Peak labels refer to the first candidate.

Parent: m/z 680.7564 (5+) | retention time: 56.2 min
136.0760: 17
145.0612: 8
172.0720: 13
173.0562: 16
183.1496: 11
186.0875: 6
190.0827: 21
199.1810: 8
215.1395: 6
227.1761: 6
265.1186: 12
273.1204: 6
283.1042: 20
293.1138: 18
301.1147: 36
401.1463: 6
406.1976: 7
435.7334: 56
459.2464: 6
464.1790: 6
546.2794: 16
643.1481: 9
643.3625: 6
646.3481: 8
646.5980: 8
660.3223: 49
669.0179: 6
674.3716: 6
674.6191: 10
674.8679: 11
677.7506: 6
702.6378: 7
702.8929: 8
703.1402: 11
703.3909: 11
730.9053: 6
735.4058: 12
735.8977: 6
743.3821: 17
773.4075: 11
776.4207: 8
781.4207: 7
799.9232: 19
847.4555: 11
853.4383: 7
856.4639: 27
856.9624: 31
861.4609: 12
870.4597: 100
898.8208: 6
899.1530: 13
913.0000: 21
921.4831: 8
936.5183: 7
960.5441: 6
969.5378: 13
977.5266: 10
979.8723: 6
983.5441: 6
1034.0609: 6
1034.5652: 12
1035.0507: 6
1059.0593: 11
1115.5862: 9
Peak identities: 459.2464 y3 +HFR; 546.2794 y4 +S; 660.3223 y5 +N; 773.4075 y6 +I; 870.4597 y7 +P; 435.7334 y7++; 983.5441 y8 +I; 898.8208 y22+++; 936.5183 y23+++ +L; 646.3481 y26^5 +QYE; 173.0562 b2 +N[Deamidated]G; 301.1147 b3 +Q; 464.1790 b4 +Y; 853.4383 y7-NH3; 283.1042 b3-H2O; 145.0612 a2; 273.1204 a3; 186.0875 GQ internal; 199.1810 LI-CO internal; 227.1761 LI internal; 265.1186 YE-CO internal; 293.1138 YE internal; 406.1976 YEL internal; 136.0760 imm. Y; 899.1530 y22+++ isotope
What it could be:
1. N[Deamidated]GQYELIIQLHEKEQHVQDIIPINSHFR - 85%
Matched intensity: 52%
Protein match: Inositol polyphosphate 5-phosphatase OCRL (OCRL, Q01968)
Residues: 36-63
Organism: Homo sapiens
Observed mass: 3398.746 Da
Order taken from the database: N1-G2, I7-I20, H26-R28

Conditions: The sample was taken from Homo sapiens. The peptides result from digestion with trypsin. Peptides were fragmented with HCD.